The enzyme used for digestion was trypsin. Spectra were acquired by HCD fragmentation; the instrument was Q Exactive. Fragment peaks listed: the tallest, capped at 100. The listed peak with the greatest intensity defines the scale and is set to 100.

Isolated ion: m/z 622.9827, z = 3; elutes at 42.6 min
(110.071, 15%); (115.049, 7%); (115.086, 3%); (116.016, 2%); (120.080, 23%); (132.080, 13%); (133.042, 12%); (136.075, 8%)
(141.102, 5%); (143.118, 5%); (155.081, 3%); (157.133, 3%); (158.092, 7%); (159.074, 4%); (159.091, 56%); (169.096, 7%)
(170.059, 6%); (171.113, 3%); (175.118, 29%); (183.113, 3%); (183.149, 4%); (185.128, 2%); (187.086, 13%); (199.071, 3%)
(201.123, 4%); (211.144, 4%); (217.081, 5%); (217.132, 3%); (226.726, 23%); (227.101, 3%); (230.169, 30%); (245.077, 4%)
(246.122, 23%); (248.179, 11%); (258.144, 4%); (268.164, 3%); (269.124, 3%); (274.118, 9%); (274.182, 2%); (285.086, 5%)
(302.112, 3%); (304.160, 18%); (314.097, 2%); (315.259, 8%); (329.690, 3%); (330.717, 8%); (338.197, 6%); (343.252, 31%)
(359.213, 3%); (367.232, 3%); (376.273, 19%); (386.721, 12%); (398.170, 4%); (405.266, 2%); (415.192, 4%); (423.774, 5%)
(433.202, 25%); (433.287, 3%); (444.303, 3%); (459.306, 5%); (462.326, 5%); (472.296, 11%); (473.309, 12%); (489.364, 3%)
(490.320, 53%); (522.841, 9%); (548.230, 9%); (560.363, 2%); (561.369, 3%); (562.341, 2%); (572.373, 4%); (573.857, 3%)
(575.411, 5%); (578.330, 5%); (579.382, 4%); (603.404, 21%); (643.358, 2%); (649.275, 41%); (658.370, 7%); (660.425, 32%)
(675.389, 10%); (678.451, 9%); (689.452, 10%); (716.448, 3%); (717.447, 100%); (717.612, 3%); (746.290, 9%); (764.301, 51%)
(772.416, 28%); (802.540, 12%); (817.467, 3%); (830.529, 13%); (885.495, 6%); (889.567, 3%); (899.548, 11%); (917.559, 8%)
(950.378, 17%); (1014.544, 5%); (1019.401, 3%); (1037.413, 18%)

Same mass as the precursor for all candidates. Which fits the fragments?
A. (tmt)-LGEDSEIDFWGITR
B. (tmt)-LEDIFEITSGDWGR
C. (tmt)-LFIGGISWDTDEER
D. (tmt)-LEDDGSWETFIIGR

Option C, (tmt)-LFIGGISWDTDEER. Per candidate, the matched b and y ions number 2 for A, 3 for B, 15 for C and 3 for D.

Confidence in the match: 0.99
Interpreted peaks: 115.049 (GG internal) | 120.080 (immonium F) | 143.118 (IG-CO internal) | 158.092 (y1-NH3) | 159.091 (immonium W) | 171.113 (IG internal) | 175.118 (y1) | 183.113 (IS-H2O internal) | 199.071 (DT-H2O internal) | 201.123 (IS internal) | 217.081 (DT internal) | 230.169 (whole tag) | 245.077 (DE internal) | 246.122 (SW-CO internal) | 258.144 (GIS internal) | 274.118 (SW internal) | 302.112 (WD internal) | 304.160 (y2) | 315.259 (a1) | 343.252 (b1) | 415.192 (y3-H2O) | 433.202 (y3) | 462.326 (a2) | 490.320 (b2) | 548.230 (y4) | 575.411 (a3) | 603.404 (b3) | 649.275 (y5) | 660.425 (b4) | 689.452 (a5) | 717.447 (b5) | 746.290 (y6-H2O) | 764.301 (y6) | 802.540 (a6) | 830.529 (b6) | 889.567 (a7) | 899.548 (b7-H2O) | 917.559 (b7) | 950.378 (y7) | 1019.401 (y8-H2O) | 1037.413 (y8)